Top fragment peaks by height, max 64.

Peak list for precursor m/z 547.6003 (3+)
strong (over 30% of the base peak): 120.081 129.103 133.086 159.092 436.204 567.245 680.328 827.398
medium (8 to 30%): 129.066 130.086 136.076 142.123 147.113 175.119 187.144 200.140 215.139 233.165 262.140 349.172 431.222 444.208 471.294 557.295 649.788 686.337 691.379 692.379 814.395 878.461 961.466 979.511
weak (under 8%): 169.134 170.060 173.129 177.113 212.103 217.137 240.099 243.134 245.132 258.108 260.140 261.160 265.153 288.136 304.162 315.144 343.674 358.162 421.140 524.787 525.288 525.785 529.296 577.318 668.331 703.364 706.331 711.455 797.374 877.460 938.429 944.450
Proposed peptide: AKEDLEQFLMSSDK
Est. probability: 99%
Modified residues: none
Elemental formula: C70H113N17O26S
Calculated monoisotopic mass: 1639.7763 Da
Mass error: +1.7 ppm
Backbone bonds with an ion: 11 of 13
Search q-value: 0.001
Taxon: Drosophila melanogaster
Marked peaks:
imm. F	120.081
y1-H2O+	129.103
y1-NH3+	130.086
y1+	147.113
b2+	200.140
int LE-CO	215.139
int LM-CO	217.137
int FL-CO	233.165
int EQ-H2O	240.099
int LE	243.134
int LM	245.132
int EQ	258.108
int FL	261.160
y2+	262.140
b6++	343.674
y3+	349.172
int EDL	358.162
int MSSD	421.140
y4+	436.204
b4+	444.208
a5+	529.296
b5+	557.295
y5+	567.245
b6-H2O+	668.331
y6+	680.328
b6+	686.337
b7-NH3+	797.374
b7+	814.395
y7+	827.398
y8-NH3+	938.429
b8+	961.466

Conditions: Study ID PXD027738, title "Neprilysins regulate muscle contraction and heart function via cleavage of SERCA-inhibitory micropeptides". The sample was prepared from Drosophila melanogaster. Conditions of this sample: material: third instar larvae; genotype: mef2-Gal4 > UAS-Nep4A::roGFP (muscle overexpression of GFP-tagged Nep4); treatment: bait: Nep4A::roGFP; extract: anti-GFP pull-down, on-bead tryptic digest. Enzyme: trypsin. Instrument: Q Exactive.